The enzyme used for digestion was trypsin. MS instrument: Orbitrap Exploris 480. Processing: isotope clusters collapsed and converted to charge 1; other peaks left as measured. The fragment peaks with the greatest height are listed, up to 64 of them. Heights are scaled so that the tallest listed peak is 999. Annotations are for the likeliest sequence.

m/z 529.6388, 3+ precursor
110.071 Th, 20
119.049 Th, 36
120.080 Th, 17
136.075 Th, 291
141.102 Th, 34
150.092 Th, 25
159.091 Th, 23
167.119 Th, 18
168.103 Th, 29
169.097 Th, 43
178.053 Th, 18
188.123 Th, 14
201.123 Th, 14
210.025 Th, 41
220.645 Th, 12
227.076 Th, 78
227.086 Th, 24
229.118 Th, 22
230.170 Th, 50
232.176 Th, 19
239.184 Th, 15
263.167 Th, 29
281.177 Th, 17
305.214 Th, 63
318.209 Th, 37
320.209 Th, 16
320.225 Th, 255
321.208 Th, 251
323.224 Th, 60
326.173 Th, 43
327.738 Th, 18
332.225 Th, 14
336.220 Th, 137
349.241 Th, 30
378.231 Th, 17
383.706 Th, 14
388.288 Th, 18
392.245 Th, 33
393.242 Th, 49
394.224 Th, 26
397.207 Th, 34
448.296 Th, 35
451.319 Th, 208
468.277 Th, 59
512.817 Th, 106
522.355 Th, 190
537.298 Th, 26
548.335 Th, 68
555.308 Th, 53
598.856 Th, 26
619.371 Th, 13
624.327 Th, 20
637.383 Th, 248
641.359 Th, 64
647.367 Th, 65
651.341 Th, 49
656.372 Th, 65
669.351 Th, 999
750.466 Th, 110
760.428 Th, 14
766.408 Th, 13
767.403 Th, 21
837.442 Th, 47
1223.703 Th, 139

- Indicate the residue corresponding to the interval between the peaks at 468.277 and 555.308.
  Observed 87.031, residue mass 87.032, matched to serine (S).

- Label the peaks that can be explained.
  451.319 = y1 +K[TMTpro], 522.355 = y2 +A, 637.383 = y3 +D, 750.466 = y4 +L, 468.277 = b1 +[TMTpro]-Y, 555.308 = b2 +S, 669.351 = b3 +N, 766.408 = b4 +P, 837.442 = b5 +A, 619.371 = y3-H2O, 537.298 = b2-H2O, 651.341 = b3-H2O, 641.359 = a3, 141.102 = int. PA-CO, 169.097 = int. PA, 201.123 = int. LD-CO, 229.118 = int. LD, 397.207 = int. PALD, 136.075 = immonium Y, 305.214 = whole tag

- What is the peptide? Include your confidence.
  [TMTpro]-YSNPALDAK[TMTpro]
Certainty: 99%